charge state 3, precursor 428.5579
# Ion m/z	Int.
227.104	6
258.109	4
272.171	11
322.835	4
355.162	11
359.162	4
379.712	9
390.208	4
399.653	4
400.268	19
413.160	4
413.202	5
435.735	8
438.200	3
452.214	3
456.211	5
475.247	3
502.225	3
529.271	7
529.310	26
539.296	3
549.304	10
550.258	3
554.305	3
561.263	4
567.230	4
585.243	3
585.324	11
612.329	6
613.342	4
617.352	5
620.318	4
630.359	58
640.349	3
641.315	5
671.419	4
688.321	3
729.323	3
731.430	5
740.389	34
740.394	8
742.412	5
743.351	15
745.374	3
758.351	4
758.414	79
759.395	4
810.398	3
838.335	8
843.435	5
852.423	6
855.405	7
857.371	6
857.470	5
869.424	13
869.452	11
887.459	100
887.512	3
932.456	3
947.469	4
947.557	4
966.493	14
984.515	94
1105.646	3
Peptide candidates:
#1 ADLPEQTEKPR	99%
Mods: none; Chemical formula: C54H90N16O20; Monoisotopic mass: 1282.6517 Da; Precursor mass error: +0.1 ppm; Intensity explained: 63%; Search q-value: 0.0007; Neutral mass: 1282.652 Da; Order taken from the database: A1-D2, P10-R11
Peak identities:
y2 272.171
y3 400.268
y4 529.310
y5 630.359
y6 758.414
y6(2+) 379.712
y7 887.459
y8 984.515
y9(2+) 549.304
y7-H2O 869.452
y8-H2O 966.493
int(PE) 227.104
int(EQ) 258.109
int(PEQ) 355.162
int(PEQT) 456.211

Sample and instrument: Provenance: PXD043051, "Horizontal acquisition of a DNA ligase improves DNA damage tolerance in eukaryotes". Biological source: Adineta vaga. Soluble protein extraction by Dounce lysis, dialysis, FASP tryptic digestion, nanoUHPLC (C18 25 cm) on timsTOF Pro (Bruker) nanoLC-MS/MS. Experimental condition: material: whole animal soluble protein extract. The enzyme used for digestion was trypsin. The data come from timsTOF Pro.